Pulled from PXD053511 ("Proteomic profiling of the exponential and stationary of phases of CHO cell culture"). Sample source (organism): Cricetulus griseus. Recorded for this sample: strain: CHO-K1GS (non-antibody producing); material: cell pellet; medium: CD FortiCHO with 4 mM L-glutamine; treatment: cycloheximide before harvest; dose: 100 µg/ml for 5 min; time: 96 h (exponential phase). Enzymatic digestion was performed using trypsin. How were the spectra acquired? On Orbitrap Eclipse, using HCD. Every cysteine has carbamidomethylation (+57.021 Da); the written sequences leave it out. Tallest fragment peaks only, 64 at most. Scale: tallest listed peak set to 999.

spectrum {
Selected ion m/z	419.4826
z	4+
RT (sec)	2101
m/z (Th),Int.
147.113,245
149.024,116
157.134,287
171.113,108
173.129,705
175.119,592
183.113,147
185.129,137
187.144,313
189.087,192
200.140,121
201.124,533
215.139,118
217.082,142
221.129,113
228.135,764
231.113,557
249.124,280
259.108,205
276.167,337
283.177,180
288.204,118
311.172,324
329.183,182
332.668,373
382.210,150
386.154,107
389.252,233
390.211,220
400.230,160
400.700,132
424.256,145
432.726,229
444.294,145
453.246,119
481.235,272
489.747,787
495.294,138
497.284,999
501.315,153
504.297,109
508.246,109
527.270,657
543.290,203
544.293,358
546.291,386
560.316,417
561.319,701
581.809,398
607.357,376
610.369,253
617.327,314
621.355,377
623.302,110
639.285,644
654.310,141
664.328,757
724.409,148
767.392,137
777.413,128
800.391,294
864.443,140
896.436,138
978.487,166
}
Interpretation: LGGTIAAINSIHHNTR (confident)
Mods: none; Error: +3.1 ppm; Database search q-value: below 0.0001
Identified fragments: [(175.119, "y1 +R"), (276.167, "y2 +T"), (390.211, "y3 +N"), (527.270, "y4 +H"), (664.328, "y5 +H"), (332.668, "y5^2+"), (777.413, "y6 +I"), (864.443, "y7 +S"), (432.726, "y7^2+"), (978.487, "y8 +N"), (489.747, "y8^2+"), (546.291, "y9^2+ +I"), (581.809, "y10^2+ +A"), (617.327, "y11^2+ +A"), (171.113, "b2 +LG"), (228.135, "b3 +G"), (329.183, "b4 +T"), (481.235, "y8-NH3^2+"), (311.172, "b4-H2O"), (424.256, "b5-H2O"), (495.294, "b6-H2O"), (200.140, "a3"), (157.134, "internal IA-CO"), (173.129, "internal SI-CO"), (183.113, "internal SI-H2O"), (185.129, "internal IA"), (187.144, "internal TI-CO"), (201.124, "internal SI"), (215.139, "internal TI")]